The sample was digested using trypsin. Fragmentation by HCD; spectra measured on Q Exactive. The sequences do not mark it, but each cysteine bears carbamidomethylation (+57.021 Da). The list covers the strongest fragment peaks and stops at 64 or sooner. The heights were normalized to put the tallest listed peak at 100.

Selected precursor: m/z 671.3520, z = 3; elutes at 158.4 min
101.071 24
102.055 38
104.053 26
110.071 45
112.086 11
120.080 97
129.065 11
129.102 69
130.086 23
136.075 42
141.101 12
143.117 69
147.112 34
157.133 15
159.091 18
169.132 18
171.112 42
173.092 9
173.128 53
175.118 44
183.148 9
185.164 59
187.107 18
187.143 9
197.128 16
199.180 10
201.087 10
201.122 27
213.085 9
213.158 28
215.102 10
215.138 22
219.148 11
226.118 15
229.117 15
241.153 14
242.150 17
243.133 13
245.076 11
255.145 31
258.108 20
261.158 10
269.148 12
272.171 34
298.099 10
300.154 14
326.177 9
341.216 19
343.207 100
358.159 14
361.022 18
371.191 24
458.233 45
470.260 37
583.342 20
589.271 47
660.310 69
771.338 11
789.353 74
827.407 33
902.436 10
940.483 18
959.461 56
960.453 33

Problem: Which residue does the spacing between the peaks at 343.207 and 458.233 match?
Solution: For a gap of 115.026, the match is aspartate (D), with residue mass 115.027.

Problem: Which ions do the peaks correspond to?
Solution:
* 175.12 = y1 +R
* 272.17 = y2 +P
* 343.21 = y3 +A
* 458.23 = y4 +D
* 589.27 = y5 +M
* 660.31 = y6 +A
* 789.35 = y7 +E
* 902.44 = y8 +I
* 959.46 = y9 +G
* 213.16 = b2 +VI
* 341.22 = b3 +Q
* 470.26 = b4 +E
* 583.34 = b5 +I
* 827.41 = b7 +ED
* 255.15 = y2-NH3
* 326.18 = y3-NH3
* 771.34 = y7-H2O
* 185.16 = a2
* 143.12 = int(IG-CO)
* 171.11 = int(IG)
* 173.09 = int(EA-CO)
* 201.09 = int(EA)
* 201.12 = int(DI-CO)
* 215.14 = int(EI-CO)
* 229.12 = int(DI)
* 242.15 = int(IQ)
* 243.13 = int(EI)
* 245.08 = int(ED)
* 258.11 = int(QE)
* 300.15 = int(GIE)
* 358.16 = int(IED)
* 371.19 = int(IQE)
* 101.07 = Imm-Q
* 102.06 = Imm-E
* 104.05 = Imm-M
* 112.09 = Imm-R-NH3

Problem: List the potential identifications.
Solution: VIQEIEDIIGIEAMDAPR
Est. probability: 99%

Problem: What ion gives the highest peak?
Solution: The annotation at m/z 343.207 is y3, which stands for the last 3 residues (APR), charge 1+.

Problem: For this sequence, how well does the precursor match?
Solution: Compared with the calculated m/z (671.3505), the error amounts to +2.3 ppm.

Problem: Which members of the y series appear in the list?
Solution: y1, y2, y3, y4, y5, y6, y7, y8 and y9.